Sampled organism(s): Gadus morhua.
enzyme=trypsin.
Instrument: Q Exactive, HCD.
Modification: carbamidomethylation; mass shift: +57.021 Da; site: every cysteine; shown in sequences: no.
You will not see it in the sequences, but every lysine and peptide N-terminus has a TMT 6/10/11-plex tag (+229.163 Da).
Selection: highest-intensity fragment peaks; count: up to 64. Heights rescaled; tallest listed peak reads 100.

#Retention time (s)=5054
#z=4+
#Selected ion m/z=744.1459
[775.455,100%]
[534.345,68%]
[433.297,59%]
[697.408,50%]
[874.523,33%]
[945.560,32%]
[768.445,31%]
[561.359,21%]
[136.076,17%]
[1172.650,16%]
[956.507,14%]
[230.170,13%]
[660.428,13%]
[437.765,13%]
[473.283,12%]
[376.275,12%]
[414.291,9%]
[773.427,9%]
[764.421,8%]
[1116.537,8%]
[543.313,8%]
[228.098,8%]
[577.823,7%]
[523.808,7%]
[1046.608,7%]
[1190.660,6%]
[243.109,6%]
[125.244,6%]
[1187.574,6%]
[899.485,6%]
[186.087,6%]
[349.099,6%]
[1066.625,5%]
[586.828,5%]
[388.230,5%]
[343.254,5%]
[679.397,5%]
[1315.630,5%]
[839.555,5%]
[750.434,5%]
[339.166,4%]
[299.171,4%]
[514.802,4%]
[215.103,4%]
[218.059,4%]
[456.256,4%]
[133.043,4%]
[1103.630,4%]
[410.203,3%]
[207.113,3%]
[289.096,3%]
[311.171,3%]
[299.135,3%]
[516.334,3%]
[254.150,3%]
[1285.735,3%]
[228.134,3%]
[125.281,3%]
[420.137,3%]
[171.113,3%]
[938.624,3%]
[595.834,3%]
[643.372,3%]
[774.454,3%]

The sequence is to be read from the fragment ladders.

Converting the precursor at m/z 744.1459 (4+) to neutral mass gives 2972.554 Da.

y series, read from the C-terminus, starting from water plus a proton (19.018):
y1 376.275: +357.257 = K(+229.16)
y2 433.297: +57.022 = G
y3 534.345: +101.048 = T
y4 697.408: +163.063 = Y
y5 768.445: +71.037 = A
y6 899.485: +131.040 = M
y7 956.507: +57.022 = G
y8 1116.537: +160.030 = C(+57.02)
y9 1187.574: +71.037 = A
y? 1315.630: +128.056 = possibly Q, or A + G (order not shown)
MH+ minus the last y ion: 1657.93 = a gap that this step does not resolve

b ions read from the N-terminal end; the starting point is a proton (1.007):
b1 343.254: +342.247 = L/I with the terminal +229.16
b2 414.291: +71.037 = A
b3 561.359: +147.068 = F
b4 660.428: +99.069 = V
b5 775.455: +115.027 = D
b6 874.523: +99.068 = V
b7 945.560: +71.037 = A
b8 1046.608: +101.048 = T
b9 1103.630: +57.022 = G
b10 1190.660: +87.030 = S

Joining the ladders at b 1190.660 and y 1315.630: 468.28 = a gap that this step does not resolve

These steps get as far as LAFVDVATGS<468.28><128.056>ACGMAYTGK, leaving the gaps open. Any L could be I.

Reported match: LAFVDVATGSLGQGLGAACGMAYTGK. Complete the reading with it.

468.28: LGQGL, 468.270 by calculation
128.056: GA, 128.059 by calculation
The peptide's calculated mass is 2972.551 Da.

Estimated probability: 0.99
Peaks accounted for: imm. C(cam) 133.043, imm. Y 136.076, VA internal 171.113, GQ internal 186.087, VD internal 215.103, CG internal 218.059, GLG internal 228.134, intact tag 230.170, GQG internal 243.109, ACG internal 289.096, LGQ internal 299.171, b1 343.254, CGM internal 349.099, y1 376.275, b2 414.291, ACGM internal 420.137, y2 433.297, y3-H2O 516.334, y3 534.345, b3 561.359, b4 660.428, y4-H2O 679.397, y4 697.408, y5-H2O 750.434, y5 768.445, b5 775.455, b6 874.523, y6 899.485, b7 945.560, y7 956.507, b8 1046.608, b9 1103.630, y8 1116.537, b10-H2O 1172.650, y9 1187.574, b10 1190.660, b11-H2O 1285.735, y11 1315.630